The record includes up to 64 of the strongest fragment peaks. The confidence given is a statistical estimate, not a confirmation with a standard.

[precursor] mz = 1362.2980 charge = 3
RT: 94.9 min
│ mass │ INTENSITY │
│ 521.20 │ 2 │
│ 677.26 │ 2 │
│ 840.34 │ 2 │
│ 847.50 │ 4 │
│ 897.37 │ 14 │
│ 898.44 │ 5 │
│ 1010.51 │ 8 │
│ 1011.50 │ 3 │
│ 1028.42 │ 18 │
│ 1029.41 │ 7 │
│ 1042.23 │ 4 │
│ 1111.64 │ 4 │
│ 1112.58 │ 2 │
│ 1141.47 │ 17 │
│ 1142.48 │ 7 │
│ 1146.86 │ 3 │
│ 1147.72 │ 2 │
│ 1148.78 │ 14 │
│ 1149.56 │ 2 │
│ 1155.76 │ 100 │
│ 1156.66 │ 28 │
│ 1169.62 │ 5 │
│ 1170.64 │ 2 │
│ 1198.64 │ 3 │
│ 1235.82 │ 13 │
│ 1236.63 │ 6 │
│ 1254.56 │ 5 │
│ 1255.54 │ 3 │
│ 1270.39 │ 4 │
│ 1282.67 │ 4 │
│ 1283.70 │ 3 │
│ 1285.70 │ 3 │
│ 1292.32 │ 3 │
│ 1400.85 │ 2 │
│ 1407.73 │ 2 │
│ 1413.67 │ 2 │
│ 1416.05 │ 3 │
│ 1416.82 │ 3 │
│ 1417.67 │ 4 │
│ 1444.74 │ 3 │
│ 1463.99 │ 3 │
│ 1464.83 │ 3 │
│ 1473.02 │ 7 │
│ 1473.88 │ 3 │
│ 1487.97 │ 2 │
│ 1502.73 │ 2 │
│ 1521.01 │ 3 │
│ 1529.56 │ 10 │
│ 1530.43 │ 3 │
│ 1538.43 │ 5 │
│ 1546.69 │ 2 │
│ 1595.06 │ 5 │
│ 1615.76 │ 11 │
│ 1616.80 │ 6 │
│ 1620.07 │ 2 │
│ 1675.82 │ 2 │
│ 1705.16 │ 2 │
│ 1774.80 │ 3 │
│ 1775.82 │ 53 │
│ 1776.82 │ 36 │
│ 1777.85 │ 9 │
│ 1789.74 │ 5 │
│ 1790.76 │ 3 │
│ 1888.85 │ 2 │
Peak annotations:
m/z 677.26: y5
m/z 840.34: y6
m/z 897.37: y7
m/z 1028.42: y8
m/z 1141.47: y9
m/z 1254.56: y10
m/z 1417.67: y11
m/z 1546.69: y12
m/z 1675.82: y13
m/z 1789.74: y14
m/z 1888.85: y15
m/z 1155.76: y19++
m/z 1235.82: y20++
m/z 1292.32: y21++
m/z 1400.85: y23++
m/z 521.20: b2
m/z 847.50: b5
m/z 1010.51: b6
m/z 1111.64: b7
m/z 1198.64: b8
m/z 1285.70: b9
m/z 1502.73: b11
m/z 1615.76: b12
m/z 1775.82: b13
m/z 1042.23: b16++
m/z 1148.78: b18++
m/z 898.44: y7 iso1
m/z 1011.50: b6 iso1
m/z 1029.41: y8 iso1
m/z 1112.58: b7 iso1
m/z 1142.48: y9 iso1
m/z 1255.54: y10 iso1
m/z 1616.80: b12 iso1
m/z 1776.82: b13 iso1
m/z 1790.76: y14 iso1
Sequence: [TMTpro]-DTVNLYTSSGC[Carbamidomethyl]LC[Carbamidomethyl]PPLNVNEEYIIMGYEDEER 0.99
Calculated mass: 4083.8712 Da
Matched intensity: 74%
Backbone bonds with an ion: 21 of 31
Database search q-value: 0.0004
Source protein: Secreted frizzled-related protein 3 (FRZB, Q92765)
Location: 233-264
Residues whose order the peaks leave open: D1-T2, V3-L5, G10-C11, P14-L16, E28-R32

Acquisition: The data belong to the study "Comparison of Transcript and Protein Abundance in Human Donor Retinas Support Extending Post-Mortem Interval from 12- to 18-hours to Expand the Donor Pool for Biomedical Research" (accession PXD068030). The sample was prepared from Homo sapiens. Conditions of this sample: material: retina (macular punch inferior to fovea); mixed in multiplex: post-mortem interval 12 h and 18 h, 7 donors; fraction: high pH fraction 22% acetonitrile. Proteins were subjected to digestion with trypsin. MS instrument: Orbitrap Eclipse | fragmentation: CID. Expect fragment mass errors of up to 0.5 m/z.